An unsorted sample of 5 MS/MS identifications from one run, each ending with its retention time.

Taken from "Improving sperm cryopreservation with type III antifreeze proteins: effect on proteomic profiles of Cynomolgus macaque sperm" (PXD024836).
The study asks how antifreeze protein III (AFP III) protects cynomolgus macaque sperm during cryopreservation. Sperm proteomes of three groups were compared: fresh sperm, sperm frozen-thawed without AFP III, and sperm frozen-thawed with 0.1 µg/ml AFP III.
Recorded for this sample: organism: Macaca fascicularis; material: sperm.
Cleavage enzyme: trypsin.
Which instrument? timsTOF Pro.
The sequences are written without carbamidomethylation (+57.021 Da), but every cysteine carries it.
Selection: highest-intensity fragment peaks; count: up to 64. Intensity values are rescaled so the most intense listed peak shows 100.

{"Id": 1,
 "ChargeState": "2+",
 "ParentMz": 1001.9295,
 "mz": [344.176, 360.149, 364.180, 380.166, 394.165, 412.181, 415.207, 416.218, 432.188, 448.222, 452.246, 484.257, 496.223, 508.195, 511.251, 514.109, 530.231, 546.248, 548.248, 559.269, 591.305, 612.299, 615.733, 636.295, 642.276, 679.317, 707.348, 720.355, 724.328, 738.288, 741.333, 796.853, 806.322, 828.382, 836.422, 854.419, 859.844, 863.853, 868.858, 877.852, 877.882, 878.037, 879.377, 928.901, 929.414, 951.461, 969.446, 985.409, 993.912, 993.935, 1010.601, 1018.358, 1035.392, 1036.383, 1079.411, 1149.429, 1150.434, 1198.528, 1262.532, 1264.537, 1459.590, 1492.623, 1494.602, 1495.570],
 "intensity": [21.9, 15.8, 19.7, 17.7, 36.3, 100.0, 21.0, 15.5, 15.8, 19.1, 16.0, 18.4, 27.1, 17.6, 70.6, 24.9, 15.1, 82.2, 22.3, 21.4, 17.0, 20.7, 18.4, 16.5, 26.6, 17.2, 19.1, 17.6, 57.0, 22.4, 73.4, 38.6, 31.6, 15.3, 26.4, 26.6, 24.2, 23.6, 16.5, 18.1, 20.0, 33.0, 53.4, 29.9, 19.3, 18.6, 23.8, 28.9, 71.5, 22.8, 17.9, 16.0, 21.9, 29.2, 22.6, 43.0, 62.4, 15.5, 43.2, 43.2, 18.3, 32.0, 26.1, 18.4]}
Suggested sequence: FTYVTELNNDMEMMHK (confidence 0.99)
Ions assigned:
- y3, 415.207
- y4, 546.248
- y6, 806.322
- y8, 1035.392
- y9, 1149.429
- y10, 1262.532
- y12, 1492.623
- y14 2+, 877.882
- b3, 412.181
- b4, 511.251
- b5, 612.299
- b6, 741.333
- b7, 854.419
- b15 2+, 928.901
- y8-NH3, 1018.358
- y12-NH3 2+, 738.288
- y14-H2O 2+, 868.858
- b3-H2O, 394.165
- b7-H2O, 836.422
- b8-NH3, 951.461
- internal TEL, 344.176
- internal TYV, 364.180
Elution time: 47.3 minutes

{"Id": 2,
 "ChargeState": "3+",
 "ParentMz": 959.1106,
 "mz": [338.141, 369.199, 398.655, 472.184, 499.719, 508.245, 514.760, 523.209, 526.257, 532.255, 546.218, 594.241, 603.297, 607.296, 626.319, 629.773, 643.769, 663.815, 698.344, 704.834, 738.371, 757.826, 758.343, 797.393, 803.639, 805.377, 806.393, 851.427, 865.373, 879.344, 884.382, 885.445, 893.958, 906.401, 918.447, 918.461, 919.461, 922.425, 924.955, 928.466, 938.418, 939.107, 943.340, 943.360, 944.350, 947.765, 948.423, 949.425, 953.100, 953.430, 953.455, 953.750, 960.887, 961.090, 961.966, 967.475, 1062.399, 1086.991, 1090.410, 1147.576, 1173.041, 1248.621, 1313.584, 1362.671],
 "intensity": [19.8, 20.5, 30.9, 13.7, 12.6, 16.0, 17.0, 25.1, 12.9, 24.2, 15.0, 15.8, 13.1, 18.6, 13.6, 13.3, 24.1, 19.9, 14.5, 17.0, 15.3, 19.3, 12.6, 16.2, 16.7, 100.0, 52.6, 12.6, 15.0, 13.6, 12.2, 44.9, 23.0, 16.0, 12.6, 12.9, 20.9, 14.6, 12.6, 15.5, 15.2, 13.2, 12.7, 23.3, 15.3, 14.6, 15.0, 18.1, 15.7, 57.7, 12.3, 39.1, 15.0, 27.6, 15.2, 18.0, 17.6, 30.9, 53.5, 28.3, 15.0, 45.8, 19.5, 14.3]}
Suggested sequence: [+42.0106]-AHSQNSM[+15.9949]EFPVNINTTQITTAYGHR (confidence 0.99)
Ions assigned:
- y3, 369.199
- y4, 532.255
- y5, 603.297
- y7, 805.377
- y8, 918.461
- y10, 1147.576
- y11, 1248.621
- y12, 1362.671
- y13 2+, 738.371
- b3, 338.141
- b8, 943.360
- b8 2+, 472.184
- b9, 1090.410
- b10 2+, 594.241
- b11 2+, 643.769
- y9-H2O 2+, 514.760
- b7-H2O 2+, 398.655
- b16-H2O 2+, 906.401
- parent-H2O 3+, 953.100
- parent-NH3 3+, 953.455
Elution time: 46.4 minutes

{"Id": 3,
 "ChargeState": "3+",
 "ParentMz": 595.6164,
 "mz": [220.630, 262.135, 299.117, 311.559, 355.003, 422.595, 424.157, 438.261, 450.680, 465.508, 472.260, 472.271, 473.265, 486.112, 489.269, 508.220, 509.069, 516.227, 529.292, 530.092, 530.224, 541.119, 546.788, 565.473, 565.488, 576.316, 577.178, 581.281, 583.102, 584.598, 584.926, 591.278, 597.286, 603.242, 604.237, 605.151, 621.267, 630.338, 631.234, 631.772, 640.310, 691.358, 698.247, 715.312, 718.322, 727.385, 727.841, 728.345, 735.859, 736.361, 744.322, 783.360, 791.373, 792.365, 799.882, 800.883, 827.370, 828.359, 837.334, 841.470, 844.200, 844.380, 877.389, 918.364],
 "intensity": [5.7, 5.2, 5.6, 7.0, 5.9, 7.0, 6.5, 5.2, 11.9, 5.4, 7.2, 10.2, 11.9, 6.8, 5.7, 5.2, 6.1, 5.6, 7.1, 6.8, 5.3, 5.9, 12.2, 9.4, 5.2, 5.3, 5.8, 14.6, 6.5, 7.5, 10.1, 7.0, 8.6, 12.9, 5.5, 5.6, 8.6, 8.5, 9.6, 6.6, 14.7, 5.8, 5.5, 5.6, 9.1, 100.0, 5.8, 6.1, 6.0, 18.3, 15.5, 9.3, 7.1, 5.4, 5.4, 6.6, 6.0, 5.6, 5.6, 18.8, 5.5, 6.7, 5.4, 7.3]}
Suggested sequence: WQTDYNHLPTGPLDK (confidence 0.99)
Ions assigned:
- y2, 262.135
- y4, 472.271
- y5, 529.292
- y6, 630.338
- y7, 727.385
- y9 2+, 489.269
- y13 2+, 735.859
- y14 2+, 799.882
- y14-NH3 2+, 791.373
Elution time: 36.0 minutes

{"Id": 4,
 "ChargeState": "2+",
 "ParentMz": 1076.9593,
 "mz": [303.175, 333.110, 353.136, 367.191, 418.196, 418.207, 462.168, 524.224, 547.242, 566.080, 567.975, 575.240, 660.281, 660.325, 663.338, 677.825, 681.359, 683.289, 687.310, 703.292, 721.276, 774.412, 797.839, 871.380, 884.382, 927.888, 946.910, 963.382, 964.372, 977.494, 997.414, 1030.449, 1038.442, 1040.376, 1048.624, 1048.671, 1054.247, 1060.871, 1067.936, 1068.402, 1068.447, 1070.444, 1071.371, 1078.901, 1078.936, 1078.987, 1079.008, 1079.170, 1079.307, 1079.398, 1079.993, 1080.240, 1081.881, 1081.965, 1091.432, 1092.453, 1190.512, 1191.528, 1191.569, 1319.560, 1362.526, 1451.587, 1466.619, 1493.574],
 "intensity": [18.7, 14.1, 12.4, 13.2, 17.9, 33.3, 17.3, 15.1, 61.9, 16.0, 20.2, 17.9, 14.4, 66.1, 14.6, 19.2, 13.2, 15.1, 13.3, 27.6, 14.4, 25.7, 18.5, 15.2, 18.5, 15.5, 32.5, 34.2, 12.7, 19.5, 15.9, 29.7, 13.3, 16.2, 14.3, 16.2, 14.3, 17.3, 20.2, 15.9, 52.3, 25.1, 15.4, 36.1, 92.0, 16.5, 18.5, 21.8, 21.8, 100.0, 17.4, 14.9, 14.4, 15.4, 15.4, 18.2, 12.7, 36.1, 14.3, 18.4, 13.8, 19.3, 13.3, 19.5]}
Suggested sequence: EMGQLQM[+15.9949]EQCELLEDQR (confidence 0.98)
Ions assigned:
- y2, 303.175
- y3, 418.207
- y4, 547.242
- y5, 660.325
- y10, 1319.560
- y10 2+, 660.281
- y11, 1466.619
- y12 2+, 797.839
- y15 2+, 946.910
- b6, 687.310
- b8, 963.382
- b9, 1091.432
- b12, 1493.574
- parent-H2O 2+, 1067.936
- parent-NH3 2+, 1068.447
Elution time: 38.2 minutes

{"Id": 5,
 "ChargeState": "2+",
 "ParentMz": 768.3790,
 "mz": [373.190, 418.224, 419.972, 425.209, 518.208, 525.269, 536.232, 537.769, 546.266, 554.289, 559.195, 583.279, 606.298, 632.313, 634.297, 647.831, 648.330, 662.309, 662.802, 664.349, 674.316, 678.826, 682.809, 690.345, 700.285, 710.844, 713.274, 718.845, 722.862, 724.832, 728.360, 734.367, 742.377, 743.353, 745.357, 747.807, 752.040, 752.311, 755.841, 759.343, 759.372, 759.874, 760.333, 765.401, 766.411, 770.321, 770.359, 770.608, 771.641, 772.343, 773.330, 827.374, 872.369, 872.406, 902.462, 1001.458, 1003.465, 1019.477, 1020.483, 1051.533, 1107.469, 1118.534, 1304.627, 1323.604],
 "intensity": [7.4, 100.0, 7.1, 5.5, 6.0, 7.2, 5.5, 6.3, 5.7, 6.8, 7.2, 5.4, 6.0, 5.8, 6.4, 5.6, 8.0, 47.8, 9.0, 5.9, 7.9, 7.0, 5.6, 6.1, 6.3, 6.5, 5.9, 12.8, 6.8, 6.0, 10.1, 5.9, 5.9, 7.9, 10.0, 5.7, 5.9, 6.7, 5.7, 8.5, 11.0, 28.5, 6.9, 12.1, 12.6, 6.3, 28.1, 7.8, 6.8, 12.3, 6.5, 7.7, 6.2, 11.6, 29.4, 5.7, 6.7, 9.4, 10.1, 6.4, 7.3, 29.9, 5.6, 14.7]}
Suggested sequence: VLCNFHTFVPSSK (confidence 0.99)
Ions assigned:
- y4, 418.224
- y6, 664.349
- y7, 765.401
- y8, 902.462
- y9 2+, 525.269
- y11, 1323.604
- y11 2+, 662.309
- y12 2+, 718.845
- b3, 373.190
- b5, 634.297
- b7, 872.406
- b8, 1019.477
- b9, 1118.534
- b8-H2O, 1001.458
- a5, 606.298
- parent-H2O 2+, 759.372
- parent-NH3 2+, 759.874
- b8 13C, 1020.483
Elution time: 29.4 minutes